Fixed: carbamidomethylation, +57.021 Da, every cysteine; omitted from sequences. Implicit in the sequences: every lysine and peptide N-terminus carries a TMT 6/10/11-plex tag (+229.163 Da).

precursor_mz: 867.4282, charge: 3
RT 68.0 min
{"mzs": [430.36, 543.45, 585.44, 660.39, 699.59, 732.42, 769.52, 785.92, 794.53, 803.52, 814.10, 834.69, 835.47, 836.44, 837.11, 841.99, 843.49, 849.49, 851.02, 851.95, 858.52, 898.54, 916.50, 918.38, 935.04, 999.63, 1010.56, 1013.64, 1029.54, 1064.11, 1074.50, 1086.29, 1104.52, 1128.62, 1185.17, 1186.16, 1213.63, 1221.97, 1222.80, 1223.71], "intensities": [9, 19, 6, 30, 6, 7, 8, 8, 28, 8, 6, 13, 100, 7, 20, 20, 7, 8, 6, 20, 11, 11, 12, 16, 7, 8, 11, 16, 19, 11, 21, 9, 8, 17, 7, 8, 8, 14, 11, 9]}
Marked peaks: 732.42 = y6 | 918.38 = y8 | 1104.52 = y10 | 794.53 = y14(2+) | 851.95 = y15(2+) | 916.50 = y16(2+) | 1086.29 = y19(2+) | 430.36 = b2 | 543.45 = b3 | 769.52 = b5 | 898.54 = b6 | 1013.64 = b7 | 699.59 = b10(2+) | 841.99 = b13(2+) | 935.04 = b15(2+) | 999.63 = b16(2+) | 1064.11 = b17(2+) | 1128.62 = b18(2+) | 1185.17 = b19(2+) | 1213.63 = b20(2+) | 1029.54 = y18(2+) or y9-H2O
Ranked matches:
- SLLPEEDRNNVGEGEEEELGR (99%)
Modified residues: only the fixed ones
Calculated mass: 2599.2565 Da
Intensity explained: 47%
Backbone bonds with an ion: 14 of 20
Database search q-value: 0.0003
From protein: FHF complex subunit HOOK-interacting protein 1B (FHIP1B, Q8N612)
Position in protein: 596-616
Order not fixed by the main ion series: S1-L2, P4-E5, R8-N10, G12-E13, G14-E15

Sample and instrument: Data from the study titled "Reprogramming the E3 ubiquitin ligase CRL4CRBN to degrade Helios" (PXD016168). The sample was prepared from Homo sapiens. Sample details: run type: fraction series; strain: Jurkat; material: cells; health: T-cell acute lymphoblastic leukemia cell line; time: 4 hours; tmt channels: vehicle (DMSO) x3, ALV1 1 µM, ALV2 1 µM; fraction: 23. Enzymatic digestion was performed using trypsin. Instrument: Orbitrap Fusion Lumos, CID. Fragments were measured at unit resolution, so match them within 0.5 m/z.